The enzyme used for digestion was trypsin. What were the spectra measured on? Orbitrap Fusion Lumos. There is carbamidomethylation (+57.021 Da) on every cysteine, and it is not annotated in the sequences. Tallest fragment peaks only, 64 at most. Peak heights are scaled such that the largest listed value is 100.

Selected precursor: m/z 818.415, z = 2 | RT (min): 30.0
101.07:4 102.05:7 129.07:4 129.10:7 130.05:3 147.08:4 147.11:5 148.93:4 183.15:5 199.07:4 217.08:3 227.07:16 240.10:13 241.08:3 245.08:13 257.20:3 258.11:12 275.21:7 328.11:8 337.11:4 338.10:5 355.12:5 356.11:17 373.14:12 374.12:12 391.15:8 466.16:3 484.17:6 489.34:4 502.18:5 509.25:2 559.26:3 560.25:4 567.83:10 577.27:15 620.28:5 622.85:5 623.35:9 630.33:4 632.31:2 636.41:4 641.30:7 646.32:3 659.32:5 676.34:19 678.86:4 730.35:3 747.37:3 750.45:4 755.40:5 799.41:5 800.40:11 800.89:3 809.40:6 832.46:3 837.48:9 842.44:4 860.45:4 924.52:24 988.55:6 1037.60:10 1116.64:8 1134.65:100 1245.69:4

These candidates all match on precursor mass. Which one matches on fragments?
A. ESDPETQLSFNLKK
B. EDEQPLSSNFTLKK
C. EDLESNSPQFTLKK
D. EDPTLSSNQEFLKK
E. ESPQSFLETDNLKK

B fits best. For the b and y ions, the match counts are 3 for A, 13 for B, 5 for C, 3 for D and 3 for E.

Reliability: firm, 99%
Peak identities: 1134.65 [y10]; 924.52 [y8]; 356.11 [b3-H2O]; 227.07 [b2-H2O]; 240.10 [internal-EQ-H2O]; 245.08 [b2]; 373.14 [internal-DEQ]; 258.11 [internal-EQ]; 374.12 [b3]; 567.83 [y10 2+]; 1037.60 [y9]; 837.48 [y7]; 623.35 [y11-NH3 2+]; 1116.64 [y10-H2O]; 129.10 [y1-H2O]; 275.21 [y2]; 102.05 [a1]; 809.40 [precursor-H2O 2+]; 484.17 [b4-H2O]; 622.85 [y11-H2O 2+]; 355.12 [internal-DEQ-H2O]; 147.11 [y1]; 502.18 [b4]; 101.07 [imm(Q)]; 489.34 [y4]; 750.45 [y6]; 1245.69 [y11-NH3]; 636.41 [y5]; 217.08 [a2]; 257.20 [y2-H2O]; 646.32 [internal-PLSSNF]